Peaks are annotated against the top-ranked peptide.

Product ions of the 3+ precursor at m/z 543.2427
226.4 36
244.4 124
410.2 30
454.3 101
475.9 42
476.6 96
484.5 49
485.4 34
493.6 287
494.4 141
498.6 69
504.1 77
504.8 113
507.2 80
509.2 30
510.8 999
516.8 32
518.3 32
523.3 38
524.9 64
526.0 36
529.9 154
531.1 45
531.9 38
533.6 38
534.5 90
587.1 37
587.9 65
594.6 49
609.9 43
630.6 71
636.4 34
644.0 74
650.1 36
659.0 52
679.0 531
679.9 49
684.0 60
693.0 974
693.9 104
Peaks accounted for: 244.4 = y2 | 454.3 = y4 | 475.9 = b8++ | 510.8 = prec-H3PO4+++ | 523.3 = y5-H3PO4 | 529.9 = y9++ | 609.9 = y11-H3PO4++ | 636.4 = b11++ | 644.0 = b12-H3PO4++ | 659.0 = y11++ | 693.0 = b12++
Call: [-17.0265]-QAEEESHRGS[+79.9663]PIPK (very likely); alternatively [-17.0265]-QAEEES[+79.9663]HRGSPIPK (long shot)
Positional isomers that this scan does not fully resolve.
PTMs: cyclisation to pyroglutamate on the N-terminus and phosphorylation on S10 | Formula: C65H103N20O27P | Calculated monoisotopic mass: 1626.7039 Da | Backbone bonds with an ion: 6 of 13 | Order not shown by the fragments: Q1-E3, S6-R8, G9-S10, P13-K14

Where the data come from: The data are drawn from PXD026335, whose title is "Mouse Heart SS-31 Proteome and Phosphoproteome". The biological source of the sample is Mus musculus. Conditions of this sample: material: heart; extract: phosphopeptide enrichment (Fe-IMAC); method: LTQ Orbitrap Velos, CID ion trap MS/MS. The digesting enzyme was trypsin. Fragmentation was carried out by CID. The fragment scans are low resolution (about ±0.5 m/z).